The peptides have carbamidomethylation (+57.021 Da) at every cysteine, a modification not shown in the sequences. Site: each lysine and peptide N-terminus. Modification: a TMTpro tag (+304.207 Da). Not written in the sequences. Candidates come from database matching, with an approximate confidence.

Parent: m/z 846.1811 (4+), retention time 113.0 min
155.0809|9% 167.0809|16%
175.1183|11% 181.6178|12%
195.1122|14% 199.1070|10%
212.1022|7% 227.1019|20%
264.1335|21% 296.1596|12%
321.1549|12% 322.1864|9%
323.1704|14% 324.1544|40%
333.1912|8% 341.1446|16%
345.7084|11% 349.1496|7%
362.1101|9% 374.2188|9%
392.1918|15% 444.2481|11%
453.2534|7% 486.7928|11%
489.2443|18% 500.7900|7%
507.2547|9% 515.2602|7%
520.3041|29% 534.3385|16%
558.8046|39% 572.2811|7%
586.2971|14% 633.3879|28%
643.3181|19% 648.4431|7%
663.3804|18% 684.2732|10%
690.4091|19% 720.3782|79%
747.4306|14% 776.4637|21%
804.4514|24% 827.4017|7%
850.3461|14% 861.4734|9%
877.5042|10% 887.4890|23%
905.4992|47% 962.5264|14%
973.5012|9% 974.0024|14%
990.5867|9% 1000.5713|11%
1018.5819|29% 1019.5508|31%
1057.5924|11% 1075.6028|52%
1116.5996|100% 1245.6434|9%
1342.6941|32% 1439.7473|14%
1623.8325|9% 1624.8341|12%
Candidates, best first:
- GGTLGGGTLGPPS(+79.97)PPGAPSPPEPGGEIELVFR, 0.80
- GGTLGGGT(+79.97)LGPPSPPGAPSPPEPGGEIELVFR, 0.20
Too few site-determining ions to place the modification firmly.
Organism: Homo sapiens
Assignments (top candidate): 155.0809 (internal-GP); 175.1183 (y1); 195.1122 (internal-PP); 199.1070 (internal-PE-CO); 212.1022 (internal-PGG); 227.1019 (internal-PE); 322.1864 (y2); 323.1704 (internal-PPGA); 324.1544 (internal-PPE); 341.1446 (internal-EPGG); 362.1101 (internal-PPS(+79.97)); 444.2481 (y7-H2O(2+)); 453.2534 (y7(2+)); 507.2547 (internal-PPGAPS); 520.3041 (b3); 534.3385 (y4); 558.8046 (y10(2+)); 633.3879 (b4); 663.3804 (y5); 690.4091 (b5); 720.3782 (y13(2+)); 747.4306 (b6); 776.4637 (y6); 804.4514 (b7); 877.5042 (a8); 887.4890 (b8-H2O); 905.4992 (b8); 962.5264 (y8); 973.5012 (y19(2+)); 974.0024 (y19(2+) M+1); 990.5867 (a9); 1000.5713 (b9-H2O); 1018.5819 (b9); 1019.5508 (y9); 1057.5924 (b10-H2O); 1075.6028 (b10); 1116.5996 (y10); 1245.6434 (y11); 1342.6941 (y12); 1439.7473 (y13); 1623.8325 (y15); 1624.8341 (y15 M+1)

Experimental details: Sample from Homo sapiens. The proteins were cleaved with trypsin. Spectra from Orbitrap Eclipse, fragmentation method HCD.